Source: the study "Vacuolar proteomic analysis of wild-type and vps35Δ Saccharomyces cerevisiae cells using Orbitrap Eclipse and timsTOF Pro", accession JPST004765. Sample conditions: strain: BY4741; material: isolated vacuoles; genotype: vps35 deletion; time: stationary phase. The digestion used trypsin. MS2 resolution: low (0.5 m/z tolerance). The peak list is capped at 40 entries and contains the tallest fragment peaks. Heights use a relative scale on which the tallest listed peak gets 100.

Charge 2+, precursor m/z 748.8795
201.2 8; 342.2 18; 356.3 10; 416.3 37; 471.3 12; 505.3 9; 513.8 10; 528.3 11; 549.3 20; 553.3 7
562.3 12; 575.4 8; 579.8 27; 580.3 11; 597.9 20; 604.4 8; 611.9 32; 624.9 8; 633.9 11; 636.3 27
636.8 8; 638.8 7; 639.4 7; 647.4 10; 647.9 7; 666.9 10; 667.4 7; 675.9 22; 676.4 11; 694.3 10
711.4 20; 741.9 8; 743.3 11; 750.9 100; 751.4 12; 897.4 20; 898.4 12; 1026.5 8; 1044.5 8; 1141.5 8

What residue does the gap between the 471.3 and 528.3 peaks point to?
That is a gap of 57.0, so it matches glycine (G) (residue mass 57.0).

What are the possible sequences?
- EILSGFHNAGPVAGAG, 0.99

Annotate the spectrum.
m/z 356.3: b3
m/z 471.3: y6
m/z 513.8: b10(2+)
m/z 528.3: y7
m/z 553.3: b11-H2O(2+)
m/z 562.3: b11(2+) or y13-H2O(2+)
m/z 611.9: b12(2+)
m/z 647.4: b6
m/z 711.4: b15(2+)
m/z 1026.5: b10
m/z 1141.5: y13

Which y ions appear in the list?
y6, y7 and y13.

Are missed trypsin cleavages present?
No.